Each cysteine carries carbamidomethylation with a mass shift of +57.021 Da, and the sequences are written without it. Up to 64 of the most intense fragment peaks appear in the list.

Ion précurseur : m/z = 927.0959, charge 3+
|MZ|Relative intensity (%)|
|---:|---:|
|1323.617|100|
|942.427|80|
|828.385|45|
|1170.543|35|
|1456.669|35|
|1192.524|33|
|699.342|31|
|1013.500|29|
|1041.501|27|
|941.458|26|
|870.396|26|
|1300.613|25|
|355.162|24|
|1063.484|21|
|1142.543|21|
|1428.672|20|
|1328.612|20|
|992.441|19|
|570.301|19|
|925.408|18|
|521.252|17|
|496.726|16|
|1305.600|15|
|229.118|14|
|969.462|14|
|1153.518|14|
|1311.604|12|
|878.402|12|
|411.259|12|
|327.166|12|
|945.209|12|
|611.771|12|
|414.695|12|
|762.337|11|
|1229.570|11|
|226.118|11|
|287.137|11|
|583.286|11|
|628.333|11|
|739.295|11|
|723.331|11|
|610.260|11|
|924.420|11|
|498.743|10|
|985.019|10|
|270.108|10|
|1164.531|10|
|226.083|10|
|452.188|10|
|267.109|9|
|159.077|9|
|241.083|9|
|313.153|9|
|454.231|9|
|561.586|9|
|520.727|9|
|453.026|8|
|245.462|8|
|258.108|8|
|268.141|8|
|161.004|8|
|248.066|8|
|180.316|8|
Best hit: QRADVEENVESAQPGAEVGTEHNAEL
Probability: 90%
Other candidates: -
Modified residues: none
Explained intensity: 66%
Cleavages seen: 11 of 25
Fragment annotation:
  583.286 y5
  870.396 y8
  969.462 y9
  1323.617 y13
  570.301 b5
  699.342 b6
  828.385 b7
  414.695 b7 2+
  942.427 b8
  1041.501 b9
  521.252 b9 2+
  1170.543 b10
  1328.612 b12
  1456.669 b13
  1305.600 y13-H2O
  268.141 b2-NH3
  924.420 b8-H2O
  925.408 b8-NH3
  1153.518 b10-NH3
  1013.500 a9
  1142.543 a10
  1300.613 a12
  1428.672 a13
  159.077 SA internal
  226.118 QP internal
  229.118 VE internal
  258.108 GAE internal
  267.109 EH internal
  287.137 SAQ internal
  355.162 PGAE internal
  452.188 EHNA internal
  454.231 PGAEV internal

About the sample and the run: The origin of the sample is Caenorhabditis elegans. Experimental condition: strain: syp-4::ha(ie29); gfp::cosa-1(meIs8); genotype: HA-tagged SYP-4, GFP-tagged COSA-1; material: meiotic nuclei from germline; time: young adult (48 hours after L1); medium: peptone-enriched nematode growth medium with E. coli OP50; treatment: bait: anti-HA antibody (SYP-4::HA); extract: anti-HA immunoprecipitation, in-gel digestion. The digest was prepared with chymotrypsin.